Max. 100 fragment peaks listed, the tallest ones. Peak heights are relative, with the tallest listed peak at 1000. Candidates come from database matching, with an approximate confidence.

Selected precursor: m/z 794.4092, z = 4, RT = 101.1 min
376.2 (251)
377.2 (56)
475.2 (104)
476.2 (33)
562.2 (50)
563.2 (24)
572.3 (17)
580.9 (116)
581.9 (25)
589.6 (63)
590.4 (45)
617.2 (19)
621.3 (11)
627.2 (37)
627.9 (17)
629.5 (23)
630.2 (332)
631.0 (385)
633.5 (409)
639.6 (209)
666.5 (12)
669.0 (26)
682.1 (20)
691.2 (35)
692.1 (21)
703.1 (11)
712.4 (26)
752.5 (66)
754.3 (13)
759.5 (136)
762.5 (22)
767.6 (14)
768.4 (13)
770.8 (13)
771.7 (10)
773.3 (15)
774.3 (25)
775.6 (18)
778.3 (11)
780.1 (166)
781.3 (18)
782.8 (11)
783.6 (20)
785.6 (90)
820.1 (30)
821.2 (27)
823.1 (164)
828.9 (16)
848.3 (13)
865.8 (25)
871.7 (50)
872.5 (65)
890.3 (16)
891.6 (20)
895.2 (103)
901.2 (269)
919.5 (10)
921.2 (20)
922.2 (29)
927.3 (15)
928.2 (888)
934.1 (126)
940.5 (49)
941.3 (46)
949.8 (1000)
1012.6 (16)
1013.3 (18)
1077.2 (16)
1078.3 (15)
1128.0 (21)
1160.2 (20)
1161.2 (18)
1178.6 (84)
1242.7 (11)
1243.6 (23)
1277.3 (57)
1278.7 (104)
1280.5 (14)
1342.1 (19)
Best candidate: (tmt)-VC(cam)MDLNDTVPEYK(tmt)ETTEESVK(tmt)
Reliability: almost certain
Mods: a TMT 6/10/11-plex tag on the N-terminus, carbamidomethylation on C2, a TMT 6/10/11-plex tag on K13 and a TMT 6/10/11-plex tag on K21
Formula: C128[13C]12H227N28[15N]3O47S2
Theoretical neutral mass: 3173.6081 Da
Matched intensity: 38%
Cleavages seen: 8 of 20
Measured neutral mass: 3173.608 Da
Marked peaks: [(376.2, "y1"), (377.2, "y1 13C"), (475.2, "y2"), (476.2, "y2 13C"), (562.2, "y3"), (563.2, "y3 13C"), (633.5, "y12^3"), (691.2, "y4"), (752.5, "b11^2"), (901.2, "y11^2"), (921.2, "y6"), (940.5, "y12-18^2"), (949.8, "y12^2"), (1277.3, "b9")]

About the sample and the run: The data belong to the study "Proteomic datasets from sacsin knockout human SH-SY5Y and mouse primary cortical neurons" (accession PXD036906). Derived from Mus musculus. Cleavage enzyme: trypsin. Fragmentation technique: CID. Fragment tolerance: 0.5 m/z.